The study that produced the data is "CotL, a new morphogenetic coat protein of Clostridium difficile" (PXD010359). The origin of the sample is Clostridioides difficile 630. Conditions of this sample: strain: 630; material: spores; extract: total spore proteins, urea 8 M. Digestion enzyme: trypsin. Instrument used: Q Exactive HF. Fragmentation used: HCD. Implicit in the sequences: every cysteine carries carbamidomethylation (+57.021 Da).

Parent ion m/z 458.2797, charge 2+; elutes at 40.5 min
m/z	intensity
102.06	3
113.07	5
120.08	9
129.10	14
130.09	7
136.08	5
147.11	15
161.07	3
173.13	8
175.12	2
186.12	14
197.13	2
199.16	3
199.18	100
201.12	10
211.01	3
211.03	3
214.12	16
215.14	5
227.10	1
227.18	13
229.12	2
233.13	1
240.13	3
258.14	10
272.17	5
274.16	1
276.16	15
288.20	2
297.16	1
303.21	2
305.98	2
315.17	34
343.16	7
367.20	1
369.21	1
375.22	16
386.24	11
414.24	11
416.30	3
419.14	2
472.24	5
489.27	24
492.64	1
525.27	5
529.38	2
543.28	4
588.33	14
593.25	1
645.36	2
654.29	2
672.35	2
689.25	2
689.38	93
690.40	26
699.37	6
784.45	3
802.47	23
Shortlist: {"IITVNVEK": "near certain, 99%"}
Elemental formula: C41H74N10O13 | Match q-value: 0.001 | Source protein: 30S ribosomal protein S1 (rpsA, Q18AI4) | Taxon: Clostridioides difficile | Residues the ladder does not order: none
Peaks accounted for:
Imm-E: 102.06
y1-H2O: 129.10
y1-NH3: 130.09
y1: 147.11
internal-TV-CO: 173.13
internal-VN-CO: 186.12
internal-IT-H2O: 197.13
a2: 199.18
internal-TV: 201.12
internal-VN: 214.12
internal-IT: 215.14
b2: 227.18
internal-VE: 229.12
y2-H2O: 258.14
y2: 276.16
internal-TVN-H2O: 297.16
internal-TVN: 315.17
internal-NVE: 343.16
y3: 375.22
internal-TVNV: 414.24
y4-NH3: 472.24
y4: 489.27
y5: 588.33
y6-NH3: 672.35
y6: 689.38
y7-H2O: 784.45
y7: 802.47